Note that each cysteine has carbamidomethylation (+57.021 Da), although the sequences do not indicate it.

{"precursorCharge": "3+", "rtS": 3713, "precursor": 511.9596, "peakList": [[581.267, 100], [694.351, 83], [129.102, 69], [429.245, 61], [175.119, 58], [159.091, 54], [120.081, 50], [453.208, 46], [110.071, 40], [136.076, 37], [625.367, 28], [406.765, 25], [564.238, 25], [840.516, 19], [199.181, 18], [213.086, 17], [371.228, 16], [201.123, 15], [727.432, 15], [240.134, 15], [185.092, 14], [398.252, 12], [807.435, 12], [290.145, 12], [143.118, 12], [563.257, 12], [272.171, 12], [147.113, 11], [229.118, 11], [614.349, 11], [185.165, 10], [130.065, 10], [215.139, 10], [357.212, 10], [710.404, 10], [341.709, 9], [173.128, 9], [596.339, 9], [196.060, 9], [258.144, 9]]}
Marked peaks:
imm. Y: 136.076
y1: 175.119
internal DI-CO: 201.123
internal DI: 229.118
b2-H2O: 240.134
b2: 258.144
y2: 290.145
internal IKD: 357.212
b3: 371.228
y3: 453.208
y4-H2O: 563.257
y4-NH3: 564.238
y4: 581.267
b5-H2O: 596.339
b5: 614.349
y5: 694.351
b6-NH3: 710.404
b6: 727.432
y6: 807.435
b7: 840.516
Best hit: KEIKDILIQYDR
Confidence in the match: very high, 99%
Modified residues: none
Elemental formula: C69H116N18O21
Theoretical neutral mass: 1532.8562 Da
Mass error: +0.5 ppm
Order taken from the database: K1-E2, K4-D5

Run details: Sample source (organism): Dicentrarchus labrax. Sample details: material: liver; time: 85 days of feeding. The digestion used trypsin. Recorded on Q Exactive.